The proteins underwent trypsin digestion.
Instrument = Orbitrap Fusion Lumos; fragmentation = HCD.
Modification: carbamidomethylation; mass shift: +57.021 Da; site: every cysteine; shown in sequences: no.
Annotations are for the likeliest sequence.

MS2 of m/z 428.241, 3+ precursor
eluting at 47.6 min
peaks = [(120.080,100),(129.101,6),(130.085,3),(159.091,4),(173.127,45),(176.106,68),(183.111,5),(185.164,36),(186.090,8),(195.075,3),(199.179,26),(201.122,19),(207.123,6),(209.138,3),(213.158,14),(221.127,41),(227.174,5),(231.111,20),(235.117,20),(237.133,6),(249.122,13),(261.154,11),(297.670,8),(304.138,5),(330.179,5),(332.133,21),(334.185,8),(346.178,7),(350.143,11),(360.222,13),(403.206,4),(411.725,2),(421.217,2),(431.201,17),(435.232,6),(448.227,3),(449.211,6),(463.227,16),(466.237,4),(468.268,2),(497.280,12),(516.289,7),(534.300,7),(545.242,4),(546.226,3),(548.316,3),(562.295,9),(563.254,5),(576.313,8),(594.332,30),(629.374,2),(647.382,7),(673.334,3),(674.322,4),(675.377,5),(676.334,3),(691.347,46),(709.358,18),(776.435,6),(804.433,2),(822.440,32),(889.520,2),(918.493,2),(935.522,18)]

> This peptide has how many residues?
11 residues in total.

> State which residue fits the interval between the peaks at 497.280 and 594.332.
A difference of 97.052 is observed; it matches proline (P), residue mass 97.053.

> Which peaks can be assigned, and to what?
261.154 (y2 +NK), 360.222 (y3 +V), 497.280 (y4 +H), 594.332 (y5 +P), 297.670 (y5(2+)), 709.358 (y6 +S(fo)), 822.440 (y7 +I), 411.725 (y7(2+)), 935.522 (y8 +L), 468.268 (y8(2+)), 249.122 (b2 +FT), 129.101 (y1-H2O), 130.085 (y1-NH3), 691.347 (y6-H2O), 346.178 (y6-H2O(2+)), 804.433 (y7-H2O), 403.206 (y7-NH3(2+)), 918.493 (y8-NH3), 231.111 (b2-H2O), 330.179 (b3-H2O), 221.127 (a2), 173.127 (int(TV-CO)), 183.111 (int(TV-H2O)), 185.164 (int(VL-CO)), 199.179 (int(LI-CO)), 201.122 (int(TV)), 207.123 (int(PH-CO)), 209.138 (int(HV-CO)), 213.158 (int(VL)), 227.174 (int(LI)), 235.117 (int(PH)), 237.133 (int(HV)), 332.133 (int(S(fo)PH-H2O)), 334.185 (int(PHV)), 350.143 (int(S(fo)PH)), 448.227 (int(PHVN)), 449.211 (int(S(fo)PHV)), 463.227 (int(IS(fo)PH)), 120.080 (F immonium)

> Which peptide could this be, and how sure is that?
FTVLIS(fo)PHVNK [fairly high]

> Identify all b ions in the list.
b2.

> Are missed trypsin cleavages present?
Zero missed sites.